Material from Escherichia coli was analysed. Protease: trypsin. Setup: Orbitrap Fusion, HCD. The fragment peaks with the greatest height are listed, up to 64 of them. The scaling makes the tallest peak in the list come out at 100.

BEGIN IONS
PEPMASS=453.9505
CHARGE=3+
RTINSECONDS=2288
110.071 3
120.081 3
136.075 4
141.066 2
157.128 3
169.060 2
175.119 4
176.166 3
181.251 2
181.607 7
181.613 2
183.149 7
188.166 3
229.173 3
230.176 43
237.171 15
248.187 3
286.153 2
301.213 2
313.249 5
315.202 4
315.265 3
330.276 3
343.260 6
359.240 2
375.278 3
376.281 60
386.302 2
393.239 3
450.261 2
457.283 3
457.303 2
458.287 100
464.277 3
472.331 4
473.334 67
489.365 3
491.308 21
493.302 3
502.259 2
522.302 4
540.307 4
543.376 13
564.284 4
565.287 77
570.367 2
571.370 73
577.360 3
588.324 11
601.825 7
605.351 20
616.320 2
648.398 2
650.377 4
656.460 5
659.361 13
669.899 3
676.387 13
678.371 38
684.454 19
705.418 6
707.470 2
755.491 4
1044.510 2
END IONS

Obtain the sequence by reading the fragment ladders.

The precursor has m/z 453.9505 and charge 3+, which gives a neutral mass of 1358.830 Da.

In the y series, reading runs from the C-terminus and begins at water plus a proton (19.018):
y1 376.281: +357.263 = K(+229.16)
y2 491.308: +115.027 = D
y3 605.351: +114.043 = N
y4 676.387: +71.036 = A
The whole peptide (MH+) lies 683.45 above the last y ion, matching a gap that this step does not resolve

b ions, from the N-terminus, starting at a proton (1.007):
b1 343.260: +342.253 = L/I with the terminal +229.16
b2 458.287: +115.027 = D
b3 571.370: +113.083 = L/I
b4 684.454: +113.084 = L/I
b5 755.491: +71.037 = A
Mass difference, last b ion to MH+ minus H2O: 586.34 = a gap that this step does not resolve

Match = (tmt)-LDLIANDK(tmt), mass (calc.) = 1358.818 Da. Caveat: nothing in these steps tells L from I.

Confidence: 99%
Fragment annotation: [(315.265, "a1"), (343.260, "b1"), (376.281, "y1"), (458.287, "b2"), (491.308, "y2"), (543.376, "a3"), (571.370, "b3"), (588.324, "y3-17"), (605.351, "y3"), (656.460, "a4"), (659.361, "y4-17"), (676.387, "y4"), (684.454, "b4"), (755.491, "b5")]